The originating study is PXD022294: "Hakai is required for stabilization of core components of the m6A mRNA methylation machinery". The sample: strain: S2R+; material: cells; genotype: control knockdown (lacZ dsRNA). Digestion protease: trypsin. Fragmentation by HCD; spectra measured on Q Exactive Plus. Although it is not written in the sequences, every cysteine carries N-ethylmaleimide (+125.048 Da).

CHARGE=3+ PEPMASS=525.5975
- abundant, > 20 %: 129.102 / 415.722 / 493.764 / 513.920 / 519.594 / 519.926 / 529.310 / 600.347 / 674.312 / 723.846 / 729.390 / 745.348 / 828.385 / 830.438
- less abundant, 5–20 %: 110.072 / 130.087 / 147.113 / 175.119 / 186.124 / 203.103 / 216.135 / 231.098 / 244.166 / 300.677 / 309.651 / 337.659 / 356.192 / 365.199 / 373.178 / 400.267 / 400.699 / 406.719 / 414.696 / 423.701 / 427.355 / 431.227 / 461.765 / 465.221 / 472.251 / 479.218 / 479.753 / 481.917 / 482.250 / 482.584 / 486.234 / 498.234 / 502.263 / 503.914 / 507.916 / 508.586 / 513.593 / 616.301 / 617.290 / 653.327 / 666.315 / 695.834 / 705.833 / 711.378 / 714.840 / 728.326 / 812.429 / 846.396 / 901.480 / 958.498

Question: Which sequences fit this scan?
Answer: KGSASADGATEAERPK
Confidence: 99%
Other candidates: none

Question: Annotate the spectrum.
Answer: 147.113 y1; 244.166 y2; 400.267 y3; 529.310 y4; 600.347 y5; 300.677 y5 2+; 729.390 y6; 365.199 y6 2+; 830.438 y7; 415.722 y7 2+; 901.480 y8; 958.498 y9; 479.753 y9 2+; 616.301 y12 2+; 723.846 y15 2+; 186.124 b2; 431.227 b5; 502.263 b6; 617.290 b7; 674.312 b8; 337.659 b8 2+; 745.348 b9; 373.178 b9 2+; 846.396 b10; 423.701 b10 2+; 666.315 b14 2+; 714.840 b15 2+; 129.102 y1-H2O; 130.087 y1-NH3; 711.378 y6-H2O; 356.192 y6-H2O 2+; 812.429 y7-H2O; 406.719 y7-H2O 2+; 728.326 b9-NH3; 828.385 b10-H2O; 414.696 b10-H2O 2+; 479.218 b11-H2O 2+; 705.833 b15-H2O 2+; 519.594 p-H2O 3+; 519.926 p-NH3 3+; 203.103 internal TE-CO; 231.098 internal TE; 486.234 internal EAER